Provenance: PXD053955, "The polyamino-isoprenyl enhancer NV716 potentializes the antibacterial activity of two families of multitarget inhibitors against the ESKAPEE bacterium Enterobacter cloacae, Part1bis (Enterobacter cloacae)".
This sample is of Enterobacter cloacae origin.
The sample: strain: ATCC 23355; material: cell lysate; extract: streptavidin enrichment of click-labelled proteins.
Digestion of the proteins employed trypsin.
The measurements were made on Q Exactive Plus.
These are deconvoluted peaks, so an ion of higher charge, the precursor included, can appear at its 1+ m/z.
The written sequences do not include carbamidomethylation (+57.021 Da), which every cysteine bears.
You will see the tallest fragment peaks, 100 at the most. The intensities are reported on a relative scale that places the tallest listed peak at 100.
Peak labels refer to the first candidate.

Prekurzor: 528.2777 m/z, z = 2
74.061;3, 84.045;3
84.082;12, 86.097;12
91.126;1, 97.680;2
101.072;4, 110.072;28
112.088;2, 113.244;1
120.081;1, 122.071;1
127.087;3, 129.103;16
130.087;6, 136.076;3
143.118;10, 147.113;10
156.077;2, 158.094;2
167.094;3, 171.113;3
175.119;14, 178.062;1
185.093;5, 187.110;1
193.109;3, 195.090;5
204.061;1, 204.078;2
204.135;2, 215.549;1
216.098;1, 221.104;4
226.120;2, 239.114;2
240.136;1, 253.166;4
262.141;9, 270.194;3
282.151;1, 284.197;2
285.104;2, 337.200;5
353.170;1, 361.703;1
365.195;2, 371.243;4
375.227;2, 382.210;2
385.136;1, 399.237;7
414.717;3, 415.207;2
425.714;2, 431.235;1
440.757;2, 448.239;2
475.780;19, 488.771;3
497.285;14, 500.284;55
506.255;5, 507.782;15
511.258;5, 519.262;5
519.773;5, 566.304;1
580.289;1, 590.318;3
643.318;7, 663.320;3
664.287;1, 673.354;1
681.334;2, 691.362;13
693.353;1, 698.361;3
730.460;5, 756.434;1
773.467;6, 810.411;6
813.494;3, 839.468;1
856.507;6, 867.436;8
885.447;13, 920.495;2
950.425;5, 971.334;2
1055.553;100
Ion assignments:
74.061: imm. T
84.082: imm. K-NH3
86.097: imm. L/I
110.072: imm. H
129.103: y1-H2O
130.087: y1-NH3
143.118: a2
147.113: y1
171.113: b2
216.098: internal-TGG
262.141: y2
337.200: a4
365.195: b4
375.227: y3
414.717: y8++
580.289: b7
590.318: y6
663.320: b8-H2O
673.354: y7-H2O
681.334: b8
691.362: y7
810.411: y8-H2O
867.436: y9-H2O
885.447: y9
1055.553: parent
Assignment: GLGHTGGTLDK
Certainty: high
Mods: none; Molecular formula: C44H74N14O16; Theoretical neutral mass: 1054.5407 Da; Precursor error: +0.1 ppm; Share of listed intensity explained: 49%; Backbone bonds with an ion: 8 of 10; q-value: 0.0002; Observed mass: 1054.541 Da; Residues whose order the peaks leave open: G1-L2